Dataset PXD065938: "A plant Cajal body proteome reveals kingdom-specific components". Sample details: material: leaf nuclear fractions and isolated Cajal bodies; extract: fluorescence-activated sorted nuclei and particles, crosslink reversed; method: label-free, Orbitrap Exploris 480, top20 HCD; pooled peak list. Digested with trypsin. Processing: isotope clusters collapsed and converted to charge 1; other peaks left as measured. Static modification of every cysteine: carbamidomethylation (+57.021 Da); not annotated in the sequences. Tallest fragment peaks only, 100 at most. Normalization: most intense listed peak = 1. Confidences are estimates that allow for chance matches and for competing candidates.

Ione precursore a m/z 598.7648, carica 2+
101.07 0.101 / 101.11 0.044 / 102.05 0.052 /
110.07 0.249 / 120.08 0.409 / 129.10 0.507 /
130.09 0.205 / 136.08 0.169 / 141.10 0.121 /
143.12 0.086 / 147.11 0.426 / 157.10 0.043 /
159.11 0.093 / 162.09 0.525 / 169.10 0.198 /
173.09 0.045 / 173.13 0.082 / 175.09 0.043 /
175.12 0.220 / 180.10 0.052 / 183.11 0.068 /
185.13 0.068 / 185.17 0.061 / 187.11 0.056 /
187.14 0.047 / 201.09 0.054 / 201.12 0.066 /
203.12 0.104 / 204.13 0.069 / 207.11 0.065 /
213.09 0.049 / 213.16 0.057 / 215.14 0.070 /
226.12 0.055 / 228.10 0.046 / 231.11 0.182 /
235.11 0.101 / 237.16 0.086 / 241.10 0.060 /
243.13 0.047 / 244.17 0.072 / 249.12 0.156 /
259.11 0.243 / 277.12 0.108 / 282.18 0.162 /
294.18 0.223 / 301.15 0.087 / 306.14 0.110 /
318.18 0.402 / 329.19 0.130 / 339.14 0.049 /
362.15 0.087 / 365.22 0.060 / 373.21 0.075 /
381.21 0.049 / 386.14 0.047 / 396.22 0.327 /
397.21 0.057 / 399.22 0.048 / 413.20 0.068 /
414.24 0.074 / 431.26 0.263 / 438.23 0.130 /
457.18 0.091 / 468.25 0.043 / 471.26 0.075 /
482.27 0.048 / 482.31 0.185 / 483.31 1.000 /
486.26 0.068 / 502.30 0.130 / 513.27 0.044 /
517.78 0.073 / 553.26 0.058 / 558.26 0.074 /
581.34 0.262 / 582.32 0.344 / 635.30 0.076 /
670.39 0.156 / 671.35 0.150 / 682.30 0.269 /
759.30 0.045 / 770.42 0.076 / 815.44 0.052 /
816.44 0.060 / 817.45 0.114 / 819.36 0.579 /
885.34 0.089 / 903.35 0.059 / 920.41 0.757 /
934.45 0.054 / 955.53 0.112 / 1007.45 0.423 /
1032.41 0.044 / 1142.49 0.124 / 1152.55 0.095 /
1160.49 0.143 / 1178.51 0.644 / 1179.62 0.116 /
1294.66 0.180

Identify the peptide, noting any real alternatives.
(ac)-FSTHEDGSFK, probability 0.85 or something unlisted, probability 0.15

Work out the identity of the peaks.
920.41 is y8 | 819.36 is y7 | 162.09 is a1 | 129.10 is y1-H2O | 147.11 is y1 | 1007.45 is y9 | 120.08 is imm. F | 682.30 is y6 | 110.07 is imm. H | 259.11 is b2-H2O | 294.18 is y2 | 130.09 is y1-NH3 | 249.12 is a2 | 438.23 is y4 | 277.12 is b2 | 885.34 is b8-H2O | 903.35 is b8 | 553.26 is y5 | 102.05 is imm. E | 381.21 is y3 | 759.30 is b6 | 101.11 is imm. K | 1032.41 is b9-H2O

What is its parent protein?
Nucleolin 1 isoform X1 (LOC104227888, A0A1U7WV45, Nicotiana sylvestris), residues 395 to 404 (other genes whose proteins hold it: 3).